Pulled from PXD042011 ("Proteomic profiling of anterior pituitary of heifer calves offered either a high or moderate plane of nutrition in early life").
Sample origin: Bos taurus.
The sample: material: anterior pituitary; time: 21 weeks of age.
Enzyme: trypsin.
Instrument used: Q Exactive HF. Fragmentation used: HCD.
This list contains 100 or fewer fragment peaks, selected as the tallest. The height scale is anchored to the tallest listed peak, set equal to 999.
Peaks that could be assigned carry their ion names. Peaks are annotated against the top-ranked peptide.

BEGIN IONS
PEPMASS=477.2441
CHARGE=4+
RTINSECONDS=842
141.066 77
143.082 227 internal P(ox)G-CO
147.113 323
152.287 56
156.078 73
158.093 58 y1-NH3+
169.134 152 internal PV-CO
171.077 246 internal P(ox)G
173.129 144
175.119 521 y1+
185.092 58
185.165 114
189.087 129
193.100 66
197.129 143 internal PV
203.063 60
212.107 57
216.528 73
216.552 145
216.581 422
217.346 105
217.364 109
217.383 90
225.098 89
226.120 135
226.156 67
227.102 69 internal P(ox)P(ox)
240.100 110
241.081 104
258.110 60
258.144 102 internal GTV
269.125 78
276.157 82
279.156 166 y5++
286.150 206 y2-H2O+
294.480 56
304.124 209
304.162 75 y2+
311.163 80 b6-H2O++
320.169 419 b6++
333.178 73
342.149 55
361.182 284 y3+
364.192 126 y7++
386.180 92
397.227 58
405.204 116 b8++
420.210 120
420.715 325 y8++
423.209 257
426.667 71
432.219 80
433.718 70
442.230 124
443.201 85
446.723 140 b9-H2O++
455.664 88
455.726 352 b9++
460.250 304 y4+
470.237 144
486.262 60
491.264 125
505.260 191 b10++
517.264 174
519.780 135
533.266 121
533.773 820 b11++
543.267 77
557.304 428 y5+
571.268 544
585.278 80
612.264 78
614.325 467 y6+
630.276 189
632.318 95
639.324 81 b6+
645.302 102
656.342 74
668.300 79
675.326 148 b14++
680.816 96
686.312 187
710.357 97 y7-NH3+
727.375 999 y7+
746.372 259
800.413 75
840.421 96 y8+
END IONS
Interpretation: RGPRGDP(ox)GTVGP(ox)P(ox)GPVGER [75%]